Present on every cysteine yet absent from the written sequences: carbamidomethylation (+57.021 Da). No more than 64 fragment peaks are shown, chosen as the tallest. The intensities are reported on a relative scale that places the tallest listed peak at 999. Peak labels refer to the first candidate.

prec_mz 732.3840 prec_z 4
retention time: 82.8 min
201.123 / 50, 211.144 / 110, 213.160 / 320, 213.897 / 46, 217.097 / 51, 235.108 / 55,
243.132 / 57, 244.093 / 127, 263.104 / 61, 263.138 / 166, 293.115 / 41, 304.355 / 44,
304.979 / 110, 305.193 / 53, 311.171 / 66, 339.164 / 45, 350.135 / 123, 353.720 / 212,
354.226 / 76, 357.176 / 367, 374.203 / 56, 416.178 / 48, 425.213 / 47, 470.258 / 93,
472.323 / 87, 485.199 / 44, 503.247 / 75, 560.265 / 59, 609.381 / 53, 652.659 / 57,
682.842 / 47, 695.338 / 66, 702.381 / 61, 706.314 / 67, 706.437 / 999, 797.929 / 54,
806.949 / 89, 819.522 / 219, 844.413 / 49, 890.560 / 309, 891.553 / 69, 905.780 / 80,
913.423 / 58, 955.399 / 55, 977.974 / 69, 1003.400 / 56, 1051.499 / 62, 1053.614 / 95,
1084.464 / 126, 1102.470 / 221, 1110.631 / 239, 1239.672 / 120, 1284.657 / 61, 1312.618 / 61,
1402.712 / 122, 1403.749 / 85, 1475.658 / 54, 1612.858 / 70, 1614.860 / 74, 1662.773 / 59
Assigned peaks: 706.437 is y6, 213.160 is b2, 890.560 is y8, 1110.631 is y10, 819.522 is y7, 353.720 is y6^2+, 350.135 is internal FDS, 1239.672 is y11, 211.144 is internal PI, 1053.614 is y9, 806.949 is y14^2+, 472.323 is y4, 503.247 is internal PIYE, 1612.858 is y14, 263.104 is internal FD, 560.265 is internal PIYEG, 374.203 is internal PIY, 235.108 is internal YA, 797.929 is y14-H2O^2+, 609.381 is y5, 305.193 is y5^2+, 201.123 is internal TV, 844.413 is b16^2+, 425.213 is internal VSHT, 293.115 is internal YE
Possible peptides:
1. IVFDSGDGVSHTVPIYEGYALPHAILR [90%]
Molecular formula: C135H204N34O39
Monoisotopic mass: 2925.5025 Da
Explained intensity: 55%
Bond coverage: 10 of 26
Termini: one end was not made by the enzyme

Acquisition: Proteins were proteolysed with trypsin. The mass spectrometer used was Q Exactive HF-X, with HCD as the fragmentation method.